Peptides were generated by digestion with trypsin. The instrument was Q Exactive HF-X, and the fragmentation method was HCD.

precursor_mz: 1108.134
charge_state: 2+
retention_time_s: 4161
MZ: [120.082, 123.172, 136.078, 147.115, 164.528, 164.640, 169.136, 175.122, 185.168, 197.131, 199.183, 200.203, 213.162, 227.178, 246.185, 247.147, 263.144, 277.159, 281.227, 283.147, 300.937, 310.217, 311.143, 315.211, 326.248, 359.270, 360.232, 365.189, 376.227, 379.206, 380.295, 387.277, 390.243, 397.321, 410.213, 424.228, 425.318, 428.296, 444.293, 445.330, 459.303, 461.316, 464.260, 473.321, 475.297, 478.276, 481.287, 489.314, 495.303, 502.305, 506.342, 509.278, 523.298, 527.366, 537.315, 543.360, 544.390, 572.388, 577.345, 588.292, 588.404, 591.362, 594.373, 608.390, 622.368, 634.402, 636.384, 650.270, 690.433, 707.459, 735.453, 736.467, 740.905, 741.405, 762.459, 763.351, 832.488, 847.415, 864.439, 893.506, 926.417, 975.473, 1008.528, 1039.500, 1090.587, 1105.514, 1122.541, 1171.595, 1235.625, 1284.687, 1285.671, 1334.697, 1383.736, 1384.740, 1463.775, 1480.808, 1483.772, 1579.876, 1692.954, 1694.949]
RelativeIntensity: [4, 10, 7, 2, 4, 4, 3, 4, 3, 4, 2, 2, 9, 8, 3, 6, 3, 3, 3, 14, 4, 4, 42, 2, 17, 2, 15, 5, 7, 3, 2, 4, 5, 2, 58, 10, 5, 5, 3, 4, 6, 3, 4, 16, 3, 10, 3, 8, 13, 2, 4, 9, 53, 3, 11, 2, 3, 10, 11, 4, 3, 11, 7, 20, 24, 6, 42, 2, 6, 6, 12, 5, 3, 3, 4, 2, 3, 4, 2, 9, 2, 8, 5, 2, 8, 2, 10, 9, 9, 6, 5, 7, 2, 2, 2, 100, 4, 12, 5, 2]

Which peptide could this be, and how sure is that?
YFVLLVPVLYDMQQFIVK - confident

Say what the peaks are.
147.115 [y1 +K] | 246.185 [y2 +V] | 359.270 [y3 +I] | 506.342 [y4 +F] | 634.402 [y5 +Q] | 762.459 [y6 +Q] | 893.506 [y7 +M] | 1008.528 [y8 +D] | 1171.595 [y9 +Y] | 1284.687 [y10 +L] | 1480.808 [y12 +PV] | 740.905 [y12++] | 1579.876 [y13 +V] | 1692.954 [y14 +L] | 311.143 [b2 +YF] | 410.213 [b3 +V] | 523.298 [b4 +L] | 636.384 [b5 +L] | 735.453 [b6 +V] | 489.314 [y4-NH3] | 1463.775 [y12-NH3] | 283.147 [a2] | 495.303 [a4] | 608.390 [a5] | 707.459 [a6] | 169.136 [internal-VP-CO] | 185.168 [internal-VL-CO] | 197.131 [internal-VP] | 199.183 [internal-LL-CO] | 213.162 [internal-VL] | 227.178 [internal-LL] | 247.147 [internal-FV] | 277.159 [internal-LY] | 310.217 [internal-LVP] | 326.248 [internal-VLL] | 360.232 [internal-FVL] | 376.227 [internal-VLY] | 425.318 [internal-VLLV] | 473.321 [internal-FVLL] | 120.082 [F immonium] | 136.078 [Y immonium] | 741.405 [y12++ isotope]

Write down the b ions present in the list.
b2, b3, b4, b5 and b6.

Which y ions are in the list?
y1, y2, y3, y4, y5, y6, y7, y8, y9, y10, y12, y13 and y14.

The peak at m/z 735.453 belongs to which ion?
The m/z 735.453 peak is b6, meaning the first 6 residues (YFVLLV), charge 1+.

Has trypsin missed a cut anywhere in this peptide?
Zero missed sites.